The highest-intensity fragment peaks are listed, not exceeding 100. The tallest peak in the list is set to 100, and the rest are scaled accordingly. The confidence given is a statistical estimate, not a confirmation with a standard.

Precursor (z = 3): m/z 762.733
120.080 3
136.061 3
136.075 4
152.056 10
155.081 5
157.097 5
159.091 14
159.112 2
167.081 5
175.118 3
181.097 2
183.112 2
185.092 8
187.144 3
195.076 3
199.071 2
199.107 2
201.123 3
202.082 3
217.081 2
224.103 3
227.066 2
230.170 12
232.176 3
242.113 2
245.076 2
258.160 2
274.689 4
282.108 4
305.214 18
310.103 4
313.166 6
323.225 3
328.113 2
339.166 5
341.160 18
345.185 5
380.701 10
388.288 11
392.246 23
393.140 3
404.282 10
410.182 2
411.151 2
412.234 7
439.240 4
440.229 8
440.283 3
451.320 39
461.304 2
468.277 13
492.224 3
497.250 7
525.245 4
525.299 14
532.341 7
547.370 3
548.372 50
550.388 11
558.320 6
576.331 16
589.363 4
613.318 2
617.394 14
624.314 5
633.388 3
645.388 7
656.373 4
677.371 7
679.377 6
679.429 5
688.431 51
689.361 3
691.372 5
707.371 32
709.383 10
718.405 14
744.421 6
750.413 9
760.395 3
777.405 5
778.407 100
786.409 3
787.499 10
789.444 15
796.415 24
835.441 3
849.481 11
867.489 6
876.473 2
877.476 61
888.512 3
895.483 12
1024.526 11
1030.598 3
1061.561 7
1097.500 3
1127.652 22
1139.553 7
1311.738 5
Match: (tmtpro)-SPSMAVPSPGWVAS(ph)PK(tmtpro)
Confidence in the match: 0.99
Modifications: a TMTpro tag on the N-terminus, phosphorylation on S14 and a TMTpro tag on K16 | Calculated mass: 2285.1776 Da | Intensity explained: 62% | Backbone bonds with an ion: 9 of 15 | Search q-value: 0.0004 | Protein: B-cell CLL/lymphoma 9-like protein (Bcl9l, Q67FY2) | Protein positions: 994-1009 | Species: Mus musculus | Precursor neutral mass: 2285.177 Da | Order not fixed by the main ion series: P2-S3, P7-S8, P9-V12, A13-S14
Fragment annotation: 778.407: b_5 | 877.476: b_6 | 688.431: y_4-H3PO4 | 548.372: y_2 | 451.320: y_1 | 707.371: b_4 | 392.246: b_1 | 1127.652: y_8-H3PO4 | 341.160: int. PGW | 305.214: tag ion | 576.331: b_3 | 159.091: imm W | 617.394: y_3-H3PO4 | 849.481: a_6 | 787.499: y_5-H3PO4 | 750.413: a_5 | 185.092: int. PS | 440.229: int. PGWV | 1061.561: b_8 | 679.377: a_4 | 558.320: b_3-H2O | 1311.738: y_10-H3PO4 | 624.314: int. PSPGWV | 167.081: int. PS-H2O | 155.081: int. PG | 157.097: int. PS-CO | 339.166: int. PSPG | 525.245: int. PSPGW | 274.689: y_2(2+) | 656.373: y_10-H3PO4(2+) | 224.103: int. SPG-H2O | 760.395: b_5-H2O | 1030.598: y_7-H3PO4 | 786.409: y_4 | 689.361: b_4-H2O | 461.304: a_2 | 242.113: int. SPG | 613.318: y_8(2+)

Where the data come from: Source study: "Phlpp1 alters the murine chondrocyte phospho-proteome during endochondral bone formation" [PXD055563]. The origin of the sample is Mus musculus. Protease: trypsin. The peptides were measured on Orbitrap Fusion Lumos.